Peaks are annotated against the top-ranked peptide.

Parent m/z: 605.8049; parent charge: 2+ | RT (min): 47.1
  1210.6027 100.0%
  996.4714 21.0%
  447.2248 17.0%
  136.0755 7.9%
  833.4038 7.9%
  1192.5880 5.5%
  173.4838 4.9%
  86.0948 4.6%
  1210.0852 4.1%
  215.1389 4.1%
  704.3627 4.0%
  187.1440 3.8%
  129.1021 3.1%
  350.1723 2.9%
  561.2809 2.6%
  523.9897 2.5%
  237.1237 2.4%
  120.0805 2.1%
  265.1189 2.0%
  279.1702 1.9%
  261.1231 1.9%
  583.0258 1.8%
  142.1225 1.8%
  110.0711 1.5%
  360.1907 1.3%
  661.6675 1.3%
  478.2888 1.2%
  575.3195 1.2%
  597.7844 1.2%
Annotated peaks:
  350.1723 y3+
  447.2248 y4+
  575.3195 y5+
  704.3627 y6+
  833.4038 y7+
  996.4714 y8+
  215.1389 b2+
  561.2809 b9++
  360.1907 b3-H2O+
  187.1440 a2+
  1210.6027 precursor+
  86.0948 imm L/I
  136.0755 imm Y
Sequence: LTYEEKPPYA
Estimated confidence: secure
Close rivals: nothing close
Elemental formula: C57H83N11O18
Monoisotopic mass: 1209.5918 Da
Mass error: +2.9 ppm
Share of listed intensity explained: 82%
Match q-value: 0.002
Protein match: Serine/threonine-protein kinase VRK3 (VRK3, Q8IV63)
Organism: Homo sapiens
Neutral mass: 1209.595 Da
Order taken from the database: L1-T2, P8-Y9

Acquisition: Organism: Homo sapiens. Conditions of this sample: run type: fraction series; strain: SK-N-MC expressing HLA-A*02:01; material: cells; health: Ewing sarcoma; treatment: untreated; extract: HLA class I peptides (bb7.2 immunoprecipitation); fraction: 5. The experiment did not involve protease digestion of the sample. Acquisition instrument: Orbitrap Fusion.